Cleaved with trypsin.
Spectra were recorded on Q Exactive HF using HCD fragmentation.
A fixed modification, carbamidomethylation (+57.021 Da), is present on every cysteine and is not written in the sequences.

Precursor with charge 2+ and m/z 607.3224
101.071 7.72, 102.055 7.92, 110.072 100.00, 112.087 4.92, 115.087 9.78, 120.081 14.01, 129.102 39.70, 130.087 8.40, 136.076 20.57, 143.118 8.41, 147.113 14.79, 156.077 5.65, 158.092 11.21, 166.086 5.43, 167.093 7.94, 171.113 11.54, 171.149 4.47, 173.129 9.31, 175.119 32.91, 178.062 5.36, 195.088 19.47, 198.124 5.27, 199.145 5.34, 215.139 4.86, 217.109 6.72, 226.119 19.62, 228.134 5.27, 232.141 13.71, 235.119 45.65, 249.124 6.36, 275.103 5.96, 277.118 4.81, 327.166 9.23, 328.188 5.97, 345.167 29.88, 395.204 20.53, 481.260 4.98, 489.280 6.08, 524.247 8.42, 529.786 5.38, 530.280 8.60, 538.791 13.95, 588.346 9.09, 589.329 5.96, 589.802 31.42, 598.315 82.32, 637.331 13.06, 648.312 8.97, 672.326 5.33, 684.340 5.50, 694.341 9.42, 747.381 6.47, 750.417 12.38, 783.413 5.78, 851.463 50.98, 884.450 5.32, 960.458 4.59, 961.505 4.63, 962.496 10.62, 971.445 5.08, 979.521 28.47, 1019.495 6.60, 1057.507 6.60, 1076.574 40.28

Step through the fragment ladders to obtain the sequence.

The neutral mass is 1212.630 Da for the 2+ precursor at m/z 607.3224.

y series read C-terminus first; origin at water plus a proton (19.018):
y1 175.119: +156.101 = R
y3 395.204: +220.085 = a gap, perhaps G + Y
y4 524.247: +129.043 = E
y5 637.331: +113.084 = L/I
y6 750.417: +113.086 = L/I
y7 851.463: +101.046 = T
y8 979.521: +128.058 = Q
y9 1076.574: +97.053 = P
How far from the last y ion to MH+? 137.06 = H

Combined: HPQTLLE(220.085 Da)R. These steps give only the mass of each gap. Leu and Ile weigh the same, so both are written L.

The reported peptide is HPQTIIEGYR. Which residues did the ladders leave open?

The gap of 220.085 is GY, calculated 220.085.
Peptide mass: 1212.625 Da (calculated).

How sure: 99%
Marked peaks: 101.071 imm. Q, 102.055 imm. E, 110.072 imm. H, 112.087 imm. R-NH3, 136.076 imm. Y, 158.092 y(1)-NH3, 175.119 y(1), 198.124 int PQ-CO, 215.139 int TI, 217.109 b(2)-H2O, 226.119 int PQ, 235.119 b(2), 327.166 int PQT, 345.167 b(3)-H2O, 395.204 y(3), 481.260 y(8)-H2O++, 524.247 y(4), 529.786 y(9)-H2O++, 530.280 y(9)-NH3++, 538.791 y(9)++, 598.315 prec-H2O++, 637.331 y(5), 750.417 y(6), 851.463 y(7), 961.505 y(8)-H2O, 962.496 y(8)-NH3, 979.521 y(8), 1076.574 y(9)